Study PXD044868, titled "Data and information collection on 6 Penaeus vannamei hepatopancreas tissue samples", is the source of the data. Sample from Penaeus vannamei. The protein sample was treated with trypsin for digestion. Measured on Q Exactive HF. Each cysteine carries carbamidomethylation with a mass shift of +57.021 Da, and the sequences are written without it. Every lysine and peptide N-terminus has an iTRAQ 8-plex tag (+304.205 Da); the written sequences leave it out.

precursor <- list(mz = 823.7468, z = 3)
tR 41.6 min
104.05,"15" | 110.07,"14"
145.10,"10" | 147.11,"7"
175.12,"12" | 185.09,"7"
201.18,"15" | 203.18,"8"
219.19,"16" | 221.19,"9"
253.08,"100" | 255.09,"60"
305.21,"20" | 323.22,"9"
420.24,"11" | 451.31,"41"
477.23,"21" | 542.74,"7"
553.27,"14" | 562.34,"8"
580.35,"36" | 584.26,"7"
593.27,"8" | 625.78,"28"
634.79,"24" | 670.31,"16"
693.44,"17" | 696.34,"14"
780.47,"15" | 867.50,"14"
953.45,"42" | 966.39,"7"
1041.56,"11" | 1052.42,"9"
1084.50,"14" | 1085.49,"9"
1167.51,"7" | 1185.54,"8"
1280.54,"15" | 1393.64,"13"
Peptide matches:
#1 DFEQEMTTAASSSSLEK (99%)
Mods: only the fixed ones | Formula: C90[13C]14H169N25[15N]2O39S | Monoisotopic mass: 2468.2202 Da | Explained intensity: 35% | Bonds covered: 11 of 16 | Observed mass: 2468.219 Da | Specificity: one end was not made by the enzyme | Stretches of unproven order: F2-E3, Q4-E5, T8-A10
Fragment matches:
mz,ion
104.05,Imm-M
420.24,b1
451.31,y1
562.34,y2-H2O
580.35,y2
693.44,y3
696.34,b3
780.47,y4
867.50,y5
953.45,b5
1041.56,y7
1084.50,b6
1167.51,b7-H2O
1185.54,b7